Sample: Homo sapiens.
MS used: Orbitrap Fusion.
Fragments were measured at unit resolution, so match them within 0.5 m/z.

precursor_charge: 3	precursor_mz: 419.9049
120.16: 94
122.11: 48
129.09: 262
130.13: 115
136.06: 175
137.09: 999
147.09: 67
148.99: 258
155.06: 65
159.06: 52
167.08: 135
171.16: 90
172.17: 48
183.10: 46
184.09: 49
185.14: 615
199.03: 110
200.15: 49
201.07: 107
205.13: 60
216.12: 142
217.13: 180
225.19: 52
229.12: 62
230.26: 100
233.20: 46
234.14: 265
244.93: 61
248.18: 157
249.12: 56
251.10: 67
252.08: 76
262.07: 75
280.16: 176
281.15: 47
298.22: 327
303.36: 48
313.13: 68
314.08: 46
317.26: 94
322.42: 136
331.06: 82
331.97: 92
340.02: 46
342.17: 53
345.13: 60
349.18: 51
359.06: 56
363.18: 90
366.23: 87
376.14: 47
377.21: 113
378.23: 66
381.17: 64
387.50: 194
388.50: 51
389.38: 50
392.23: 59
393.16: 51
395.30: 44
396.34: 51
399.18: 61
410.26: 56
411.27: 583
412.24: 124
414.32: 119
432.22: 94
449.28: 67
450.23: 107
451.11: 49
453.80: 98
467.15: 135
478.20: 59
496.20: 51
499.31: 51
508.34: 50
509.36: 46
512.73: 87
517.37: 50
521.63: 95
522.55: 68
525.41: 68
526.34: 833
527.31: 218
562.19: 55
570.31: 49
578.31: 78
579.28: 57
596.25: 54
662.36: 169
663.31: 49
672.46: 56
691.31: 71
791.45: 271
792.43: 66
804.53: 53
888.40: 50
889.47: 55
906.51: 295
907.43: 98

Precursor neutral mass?
Take the m/z, subtract 1.00728, multiply what remains by 3, and you get 1256.693 Da.

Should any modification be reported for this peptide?
Yes. Present: a heavy SILAC label on K3, a heavy SILAC label on K6 and a heavy SILAC label on R10.

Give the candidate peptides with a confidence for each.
{"TNK(+8)DEK(+8)DILR(+10)": "99%"}

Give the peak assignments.
y1-H2O 167.08 | y1 185.14 | b2-NH3 199.03 | b2 216.12 | b4^2 234.14 | y2-H2O 280.16 | y2 298.22 | y5^2 331.97 | y6^2 396.34 | y3 411.27 | y3 13C 412.24 | b4-H2O 449.28 | b4-NH3 450.23 | y7^2 453.80 | b4 467.15 | y4-H2O 508.34 | y4 526.34 | y4 13C 527.31 | b5 596.25 | y5 662.36 | y5 13C 663.31 | y6 791.45 | y6 13C 792.43 | y7 906.51 | y7 13C 907.43